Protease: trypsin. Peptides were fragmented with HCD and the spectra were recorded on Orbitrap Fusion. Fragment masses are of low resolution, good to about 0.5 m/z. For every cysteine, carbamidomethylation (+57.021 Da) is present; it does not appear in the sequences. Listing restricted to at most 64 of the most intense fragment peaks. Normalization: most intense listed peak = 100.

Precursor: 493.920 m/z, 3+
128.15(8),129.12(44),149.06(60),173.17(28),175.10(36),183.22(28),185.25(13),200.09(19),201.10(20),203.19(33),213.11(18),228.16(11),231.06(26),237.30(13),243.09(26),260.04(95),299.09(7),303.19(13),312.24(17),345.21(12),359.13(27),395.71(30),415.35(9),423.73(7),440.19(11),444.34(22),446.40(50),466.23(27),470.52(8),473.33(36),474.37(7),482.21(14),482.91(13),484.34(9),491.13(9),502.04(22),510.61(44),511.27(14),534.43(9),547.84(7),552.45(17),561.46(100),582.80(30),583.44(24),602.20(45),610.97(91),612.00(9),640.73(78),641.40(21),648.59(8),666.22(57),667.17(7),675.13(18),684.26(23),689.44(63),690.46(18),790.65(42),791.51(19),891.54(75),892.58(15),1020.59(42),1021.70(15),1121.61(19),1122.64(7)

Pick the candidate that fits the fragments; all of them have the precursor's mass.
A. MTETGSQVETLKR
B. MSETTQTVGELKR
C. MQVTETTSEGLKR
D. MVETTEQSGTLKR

Select C (MQVTETTSEGLKR).

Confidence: confident
Fragment matches: 175.10 is y1; 237.30 is y4²⁺; 243.09 is b2-NH3; 260.04 is b2; 303.19 is y2; 345.21 is y6²⁺; 359.13 is b3; 395.71 is y7²⁺; 440.19 is b8²⁺; 446.40 is y8²⁺; 473.33 is y4; 474.37 is y4 M+1; 510.61 is y9²⁺; 552.45 is y10-H2O²⁺; 561.46 is y10²⁺; 602.20 is y5; 610.97 is y11²⁺; 675.13 is y12²⁺; 689.44 is y6; 790.65 is y7; 891.54 is y8; 892.58 is y8 M+1; 1020.59 is y9; 1021.70 is y9 M+1; 1121.61 is y10; 1122.64 is y10 M+1